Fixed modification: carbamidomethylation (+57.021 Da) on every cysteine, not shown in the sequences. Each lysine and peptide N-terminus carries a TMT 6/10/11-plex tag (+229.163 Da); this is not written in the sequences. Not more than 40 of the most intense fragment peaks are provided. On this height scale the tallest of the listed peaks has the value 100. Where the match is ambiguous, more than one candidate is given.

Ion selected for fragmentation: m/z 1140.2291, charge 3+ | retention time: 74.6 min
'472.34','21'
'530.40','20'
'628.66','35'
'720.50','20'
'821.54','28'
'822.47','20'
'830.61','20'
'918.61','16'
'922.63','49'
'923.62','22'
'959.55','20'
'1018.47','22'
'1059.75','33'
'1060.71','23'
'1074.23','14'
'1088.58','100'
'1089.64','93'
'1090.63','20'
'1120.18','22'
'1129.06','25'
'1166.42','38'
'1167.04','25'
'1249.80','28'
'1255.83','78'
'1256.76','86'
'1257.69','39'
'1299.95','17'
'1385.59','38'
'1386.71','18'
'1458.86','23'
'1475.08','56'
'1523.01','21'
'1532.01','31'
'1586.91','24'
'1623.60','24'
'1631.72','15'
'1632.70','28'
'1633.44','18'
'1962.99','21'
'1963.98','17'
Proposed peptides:
1. QNPFNEEPAETVSSSDTTPVHTTSQEK, 90%
Modifications: only the fixed ones
Monoisotopic mass: 3417.6578 Da
Error: +2.2 ppm
Backbone bonds with an ion: 9 of 26
Species: Homo sapiens
Observed mass: 3417.665 Da
What each peak is:
mz,ion
720.50,y4
821.54,y5
922.63,y6
1059.75,y7
530.40,y7²⁺
1255.83,y9
628.66,y9²⁺
1166.42,y20²⁺
472.34,b2
959.55,b6
1088.58,b7
1256.76,b9
1299.95,b22²⁺
1458.86,a11
830.61,b5 or y13²⁺
1385.59,b10 or b24-NH3²⁺
923.62,y6 M+1
1060.71,y7 M+1
1257.69,b9 M+1

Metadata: Sample from Homo sapiens. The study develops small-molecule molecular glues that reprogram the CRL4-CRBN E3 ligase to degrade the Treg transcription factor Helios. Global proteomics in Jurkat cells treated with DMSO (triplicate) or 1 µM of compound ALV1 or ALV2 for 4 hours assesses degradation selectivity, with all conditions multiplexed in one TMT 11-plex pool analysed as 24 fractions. Experimental condition: run type: fraction series; strain: Jurkat; material: cells; health: T-cell acute lymphoblastic leukemia cell line; time: 4 hours; tmt channels: vehicle (DMSO) x3, ALV1 1 µM, ALV2 1 µM; fraction: 18. Peptides were produced with trypsin as the protease. Note that the data were acquired on Orbitrap Fusion Lumos with CID fragmentation. Low-resolution MS/MS; allow 0.5 m/z on fragment masses.